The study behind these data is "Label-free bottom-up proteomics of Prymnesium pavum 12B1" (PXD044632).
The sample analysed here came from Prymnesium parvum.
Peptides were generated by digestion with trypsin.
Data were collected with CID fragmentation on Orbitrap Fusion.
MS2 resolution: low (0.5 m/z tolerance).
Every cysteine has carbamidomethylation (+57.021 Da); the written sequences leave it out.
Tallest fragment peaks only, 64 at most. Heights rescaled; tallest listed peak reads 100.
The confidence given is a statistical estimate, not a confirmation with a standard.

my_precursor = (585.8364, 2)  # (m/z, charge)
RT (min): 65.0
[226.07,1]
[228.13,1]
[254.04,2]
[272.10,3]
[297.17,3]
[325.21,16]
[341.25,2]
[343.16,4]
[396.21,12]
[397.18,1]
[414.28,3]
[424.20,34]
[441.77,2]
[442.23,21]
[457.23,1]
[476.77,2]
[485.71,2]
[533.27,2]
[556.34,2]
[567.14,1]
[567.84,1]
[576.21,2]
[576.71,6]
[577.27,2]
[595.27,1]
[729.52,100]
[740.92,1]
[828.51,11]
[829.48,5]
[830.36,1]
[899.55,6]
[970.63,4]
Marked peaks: 729.52 = y_7 | 828.51 = y_8 | 899.55 = y_9 | 970.63 = y_10 | 272.10 = b_3 | 343.16 = b_4 | 442.23 = b_5 | 254.04 = b_3-H2O | 325.21 = b_4-H2O | 424.20 = b_5-H2O | 414.28 = a_5 | 576.71 = parent-H2O 2+ | 829.48 = y_8 isotope
Likeliest peptide: EAAAVPVSVLSK
ID confidence: good, 90%
PTMs: none; Formula: C52H91N13O17; Theoretical neutral mass: 1169.6656 Da; Matched intensity: 84%; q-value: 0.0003; Protein: Uncharacterized protein (AB1Y20_016408, A0AB34IF34); Location: 625-636; Species: Prymnesium parvum; Precursor neutral mass: 1169.658 Da; Stretches of unproven order: E1-A2, P6-K12